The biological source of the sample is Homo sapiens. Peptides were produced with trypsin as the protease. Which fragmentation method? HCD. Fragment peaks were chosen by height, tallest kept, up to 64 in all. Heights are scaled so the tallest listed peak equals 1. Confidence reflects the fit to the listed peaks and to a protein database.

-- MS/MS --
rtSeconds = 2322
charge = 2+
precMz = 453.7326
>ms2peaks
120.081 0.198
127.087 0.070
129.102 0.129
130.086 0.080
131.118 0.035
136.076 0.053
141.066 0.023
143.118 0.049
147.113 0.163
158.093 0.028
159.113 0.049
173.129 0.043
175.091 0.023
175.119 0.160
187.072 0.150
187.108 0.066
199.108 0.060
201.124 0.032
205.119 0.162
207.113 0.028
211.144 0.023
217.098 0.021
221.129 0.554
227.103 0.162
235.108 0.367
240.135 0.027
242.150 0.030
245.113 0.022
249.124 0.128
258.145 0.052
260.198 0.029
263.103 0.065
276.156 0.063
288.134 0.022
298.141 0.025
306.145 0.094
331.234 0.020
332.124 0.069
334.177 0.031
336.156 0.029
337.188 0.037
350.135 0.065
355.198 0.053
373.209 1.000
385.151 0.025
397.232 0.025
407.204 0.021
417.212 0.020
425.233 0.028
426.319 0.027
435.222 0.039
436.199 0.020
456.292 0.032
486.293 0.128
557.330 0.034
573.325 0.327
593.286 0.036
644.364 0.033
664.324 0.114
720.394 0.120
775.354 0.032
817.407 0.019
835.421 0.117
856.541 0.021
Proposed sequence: AN[Deamidated]FSLPEK - 99%
Modifications: deamidation on N2; Molecular formula: C41H63N9O14; Calculated monoisotopic mass: 905.4494 Da; Precursor error: +1.3 ppm; From protein: Heterogeneous nuclear ribonucleoprotein U-like protein 2 (HNRNPUL2, Q1KMD3); Residues: 594-601; Taxon: Homo sapiens
Ion assignments: y(1) = 147.113; y(2) = 276.156; y(3) = 373.209; y(4) = 486.293; y(5) = 573.325; y(6) = 720.394; y(7) = 835.421; b(2) = 187.072; y(1)-H2O = 129.102; y(1)-NH3 = 130.086; y(2)-H2O = 258.145; y(3)-H2O = 355.198; y(7)-H2O = 817.407; a(3) = 306.145; int SL-CO = 173.129; int PE-CO = 199.108; int SL = 201.124; int FS-CO = 207.113; int LP = 211.144; int FS-H2O = 217.098; int PE = 227.103; int FS = 235.108; int N[Deamidated]F = 263.103; int N[Deamidated]FS-H2O = 332.124; int N[Deamidated]FS = 350.135; imm. F = 120.081